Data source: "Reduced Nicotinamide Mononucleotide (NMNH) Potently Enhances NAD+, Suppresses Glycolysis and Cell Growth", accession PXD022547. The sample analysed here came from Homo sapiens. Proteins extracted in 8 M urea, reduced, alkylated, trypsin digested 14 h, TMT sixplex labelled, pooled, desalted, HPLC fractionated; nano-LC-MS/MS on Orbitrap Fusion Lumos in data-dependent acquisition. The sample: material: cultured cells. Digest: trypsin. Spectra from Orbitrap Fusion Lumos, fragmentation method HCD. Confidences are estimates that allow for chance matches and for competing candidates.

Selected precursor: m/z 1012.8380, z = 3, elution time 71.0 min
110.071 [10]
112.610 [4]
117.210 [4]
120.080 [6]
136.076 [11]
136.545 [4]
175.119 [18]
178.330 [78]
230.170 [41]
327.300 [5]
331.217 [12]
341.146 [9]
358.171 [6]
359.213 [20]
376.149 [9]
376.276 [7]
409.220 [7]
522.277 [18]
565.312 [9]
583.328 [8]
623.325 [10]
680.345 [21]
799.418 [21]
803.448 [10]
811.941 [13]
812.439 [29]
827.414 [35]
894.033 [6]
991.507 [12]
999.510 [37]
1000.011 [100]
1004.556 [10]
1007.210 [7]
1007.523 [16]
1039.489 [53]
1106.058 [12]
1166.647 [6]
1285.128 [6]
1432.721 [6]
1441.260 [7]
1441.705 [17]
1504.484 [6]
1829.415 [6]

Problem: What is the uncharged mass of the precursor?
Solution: First m/z − 1.00728, then × 3: 3035.492 Da.

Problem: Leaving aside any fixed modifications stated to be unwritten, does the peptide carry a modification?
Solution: Yes, record a TMT 6/10/11-plex tag on the N-terminus and a TMT 6/10/11-plex tag on K16.

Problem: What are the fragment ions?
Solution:
- Imm-F, 120.080
- Imm-Y, 136.076
- y(1), 175.119
- cleaved tag, 230.170
- a(1), 331.217
- b(1), 359.213
- int DPY, 376.149
- y(3), 409.220
- b(2), 522.277
- y(5), 565.312
- y(9)^2, 583.328
- b(3), 623.325
- b(4), 680.345
- a(5), 799.418
- y(13)^2, 811.941
- b(5), 827.414
- y(16)^2, 999.510
- b(7), 1039.489

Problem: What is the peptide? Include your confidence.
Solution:
1) (+229.16)-EYTGFPDPYDELNTGK(+229.16)GEGVAYR (99%)